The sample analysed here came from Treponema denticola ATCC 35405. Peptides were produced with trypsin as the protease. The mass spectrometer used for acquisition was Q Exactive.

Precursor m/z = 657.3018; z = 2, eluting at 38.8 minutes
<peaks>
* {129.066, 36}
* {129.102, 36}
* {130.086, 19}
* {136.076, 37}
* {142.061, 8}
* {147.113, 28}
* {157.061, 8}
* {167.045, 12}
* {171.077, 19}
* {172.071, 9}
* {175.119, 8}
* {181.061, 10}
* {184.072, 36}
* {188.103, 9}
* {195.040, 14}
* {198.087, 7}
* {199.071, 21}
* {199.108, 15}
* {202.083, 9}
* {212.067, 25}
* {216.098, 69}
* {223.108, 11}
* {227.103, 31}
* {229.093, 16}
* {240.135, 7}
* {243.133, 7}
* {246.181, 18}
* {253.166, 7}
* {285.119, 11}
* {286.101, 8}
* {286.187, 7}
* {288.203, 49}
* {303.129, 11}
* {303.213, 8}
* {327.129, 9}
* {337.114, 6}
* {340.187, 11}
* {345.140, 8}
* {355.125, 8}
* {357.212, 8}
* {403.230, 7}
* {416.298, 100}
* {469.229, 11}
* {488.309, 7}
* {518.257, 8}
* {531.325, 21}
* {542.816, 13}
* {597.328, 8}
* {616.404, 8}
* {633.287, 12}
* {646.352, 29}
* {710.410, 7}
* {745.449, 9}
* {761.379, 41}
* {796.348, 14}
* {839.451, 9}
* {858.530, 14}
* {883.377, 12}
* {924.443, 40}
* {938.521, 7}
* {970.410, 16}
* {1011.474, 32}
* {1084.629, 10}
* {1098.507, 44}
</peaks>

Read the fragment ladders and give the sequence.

For the precursor at m/z 657.3018 in charge state 2+, the neutral mass is 1312.589 Da.

y series | from C-terminus | start H2O + H+ (19.018):
y1 147.113: +128.095 = K
y2 303.213: +156.100 = R
y3 416.298: +113.085 = L/I
y4 531.325: +115.027 = D
y5 646.352: +115.027 = D
y6 761.379: +115.027 = D
y7 924.443: +163.064 = Y
y8 1011.474: +87.031 = S
y9 1098.507: +87.033 = S
End of the y ladder to MH+: 215.09 = a gap consistent with N + T, or Q + S

Reading the b ions from the N-terminus, with a proton (1.007) as the start:
b2 216.098: +215.091 = a gap consistent with N + T, or Q + S
b3 303.129: +87.031 = S

Putting the steps together: {215.091}SSYDDDLRK. This is not a full sequence. Mass does not tell L from I, so L stands for either.

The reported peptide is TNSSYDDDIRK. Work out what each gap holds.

215.091 Da is TN, whose residues add up to 215.091.
Peptide mass: 1312.590 Da (calculated).

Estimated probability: 99%
Fragment matches:
m/z 129.102: y1-18
m/z 130.086: y1-17
m/z 136.076: imm. Y
m/z 147.113: y1
m/z 184.072: NS-18 internal
m/z 188.103: a2
m/z 198.087: b2-18
m/z 199.071: b2-17
m/z 202.083: NS internal
m/z 216.098: b2
m/z 285.119: b3-18
m/z 286.101: b3-17
m/z 286.187: y2-17
m/z 303.129: b3
m/z 303.213: y2
m/z 416.298: y3
m/z 531.325: y4
m/z 646.352: y5
m/z 761.379: y6
m/z 924.443: y7
m/z 1011.474: y8
m/z 1098.507: y9